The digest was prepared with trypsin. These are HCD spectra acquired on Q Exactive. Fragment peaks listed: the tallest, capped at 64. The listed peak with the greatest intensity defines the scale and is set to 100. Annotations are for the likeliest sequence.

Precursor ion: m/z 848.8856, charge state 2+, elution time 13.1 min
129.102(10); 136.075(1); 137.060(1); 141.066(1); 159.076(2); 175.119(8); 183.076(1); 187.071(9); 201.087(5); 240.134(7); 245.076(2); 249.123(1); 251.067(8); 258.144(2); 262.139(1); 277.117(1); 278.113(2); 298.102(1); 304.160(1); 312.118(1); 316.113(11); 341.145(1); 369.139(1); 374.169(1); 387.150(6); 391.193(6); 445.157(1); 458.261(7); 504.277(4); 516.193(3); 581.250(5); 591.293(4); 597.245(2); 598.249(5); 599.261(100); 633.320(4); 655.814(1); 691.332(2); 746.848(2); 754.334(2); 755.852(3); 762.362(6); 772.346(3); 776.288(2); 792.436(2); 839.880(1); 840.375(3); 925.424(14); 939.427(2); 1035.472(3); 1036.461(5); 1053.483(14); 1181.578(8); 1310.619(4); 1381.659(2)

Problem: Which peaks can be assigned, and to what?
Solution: 175.12 = y1+ +R, 304.16 = y2+ +E, 391.19 = y3+ +S, 504.28 = y4+ +I, 633.32 = y5+ +E, 762.36 = y6+ +E, 925.42 = y7+ +Y, 1053.48 = y8+ +Q, 1181.58 = y9+ +K, 591.29 = y9++, 1310.62 = y10+ +E, 655.81 = y10++, 1381.66 = y11+ +A, 691.33 = y11++, 755.85 = y12++ +E, 187.07 = b2+ +AD, 316.11 = b3+ +E, 387.15 = b4+ +A, 516.19 = b5+ +E, 772.35 = b7+ +KQ, 597.25 = b10++ +YEE, 374.17 = y3-NH3+, 1035.47 = y8-H2O+, 1036.46 = y8-NH3+, 746.85 = y12-H2O++, 298.10 = b3-H2O+, 369.14 = b4-H2O+, 754.33 = b7-H2O+, 159.08 = a2+, 839.88 = parent-H2O++, 840.38 = parent-NH3++, 183.08 = int. EA-H2O, 201.09 = int. EA, 240.13 = int. EK-H2O, 245.08 = int. DE, 258.14 = int. EK, 445.16 = int. DEAE, 136.08 = imm Y

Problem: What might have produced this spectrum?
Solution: ADEAEKQYEEISER
Match confidence: confident, 99%
Could also be: none

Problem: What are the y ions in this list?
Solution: y1, y2, y3, y4, y5, y6, y7, y8, y9, y10, y11 and y12.